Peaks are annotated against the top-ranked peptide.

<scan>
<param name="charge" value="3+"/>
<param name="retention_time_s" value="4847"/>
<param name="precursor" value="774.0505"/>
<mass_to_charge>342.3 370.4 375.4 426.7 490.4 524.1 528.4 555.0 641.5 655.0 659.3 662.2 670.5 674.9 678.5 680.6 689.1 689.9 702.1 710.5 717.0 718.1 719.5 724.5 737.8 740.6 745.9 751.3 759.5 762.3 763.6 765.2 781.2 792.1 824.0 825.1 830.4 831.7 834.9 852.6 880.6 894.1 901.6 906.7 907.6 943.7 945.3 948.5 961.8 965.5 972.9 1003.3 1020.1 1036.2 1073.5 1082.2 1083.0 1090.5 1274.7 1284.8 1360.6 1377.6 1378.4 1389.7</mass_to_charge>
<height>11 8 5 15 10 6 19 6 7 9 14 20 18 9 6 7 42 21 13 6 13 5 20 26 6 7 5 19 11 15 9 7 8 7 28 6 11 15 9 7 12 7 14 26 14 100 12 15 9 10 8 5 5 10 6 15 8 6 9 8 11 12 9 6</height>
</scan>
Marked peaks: 375.4 -> y3 +SLR, 490.4 -> y4 +D, 662.2 -> y6 +TA, 719.5 -> y7 +G, 965.5 -> y9 +DM, 1377.6 -> y13, 689.1 -> y13^2, 745.9 -> y14^2 +I, 670.5 -> b4, 943.7 -> b6 +C[Carbamidomethyl]I, 1284.8 -> b9 +PDE, 678.5 -> b10^2 +A, 880.6 -> b14^2, 1073.5 -> b18^2, 948.5 -> y9-NH3, 1360.6 -> y13-NH3, 830.4 -> b5 or b13^2
Possible sequences:
  [TMT6plex]-LDIVC[Carbamidomethyl]IPDEADMGTADSLR (prob. 99%)
Modifications: a TMT 6/10/11-plex tag on the N-terminus and carbamidomethylation on C5
Elemental formula: C94[13C]4H163N24[15N]O35S2
Precursor error: +0.3 ppm
Explained intensity: 38%
Bonds covered: 11 of 18
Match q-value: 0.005
Species: Mus musculus
Precursor neutral mass: 2319.130 Da

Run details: Species in the dataset: Homo sapiens and Mus musculus. Recorded for this sample: material: sorted blood reticulocytes; method: TMT multiplexed, SPS-MS3 with FAIMS; fraction: BPRP fraction 12. Digestion was done with trypsin. The fragmentation method was CID. Fragment tolerance: 0.5 m/z.